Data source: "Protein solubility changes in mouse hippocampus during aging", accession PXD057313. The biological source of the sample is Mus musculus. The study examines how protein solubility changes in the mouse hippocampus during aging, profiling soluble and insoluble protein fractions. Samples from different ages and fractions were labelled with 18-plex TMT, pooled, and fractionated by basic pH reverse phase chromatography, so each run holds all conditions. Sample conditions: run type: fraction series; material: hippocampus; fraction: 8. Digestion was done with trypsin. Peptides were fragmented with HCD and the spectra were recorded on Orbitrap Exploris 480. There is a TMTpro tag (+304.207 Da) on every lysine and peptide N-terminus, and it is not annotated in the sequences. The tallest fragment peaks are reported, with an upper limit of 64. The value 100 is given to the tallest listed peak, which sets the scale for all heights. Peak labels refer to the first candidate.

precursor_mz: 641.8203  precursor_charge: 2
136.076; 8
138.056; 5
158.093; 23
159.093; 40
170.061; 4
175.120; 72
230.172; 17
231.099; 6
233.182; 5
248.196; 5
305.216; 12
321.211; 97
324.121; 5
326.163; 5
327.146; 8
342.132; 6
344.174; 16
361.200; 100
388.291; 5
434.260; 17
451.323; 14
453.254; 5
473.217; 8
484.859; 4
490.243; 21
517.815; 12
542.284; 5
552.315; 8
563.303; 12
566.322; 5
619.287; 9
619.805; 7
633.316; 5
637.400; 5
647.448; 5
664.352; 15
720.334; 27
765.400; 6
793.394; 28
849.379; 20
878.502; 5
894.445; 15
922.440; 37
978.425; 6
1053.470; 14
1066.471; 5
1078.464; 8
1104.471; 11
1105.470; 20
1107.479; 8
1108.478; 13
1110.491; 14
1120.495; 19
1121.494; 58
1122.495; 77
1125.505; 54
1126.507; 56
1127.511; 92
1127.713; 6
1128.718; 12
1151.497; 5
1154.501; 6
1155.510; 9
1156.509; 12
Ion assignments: 175.120 is y1 +R; 361.200 is y2 +W; 490.243 is y3 +E; 619.287 is y4 +E; 720.334 is y5 +T; 849.379 is y6 +E; 434.260 is b1 +E; 563.303 is b2 +E; 664.352 is b3 +T; 793.394 is b4 +E; 922.440 is b5 +E; 158.093 is y1-NH3; 344.174 is y2-NH3; 473.217 is y3-NH3; 765.400 is a4; 894.445 is a5; 159.093 is W immonium; 305.216 is whole tag
Interpretation: EETEEWR
Confidence in the match: 99%
Mods: only the fixed ones
Formula: C49[13C]7H84N12[15N]2O20
Theoretical neutral mass: 1281.6162 Da
Bond coverage: 6 of 6
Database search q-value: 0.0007
Source protein: Cytospin-B (Specc1, Q5SXY1)
Stretches of unproven order: none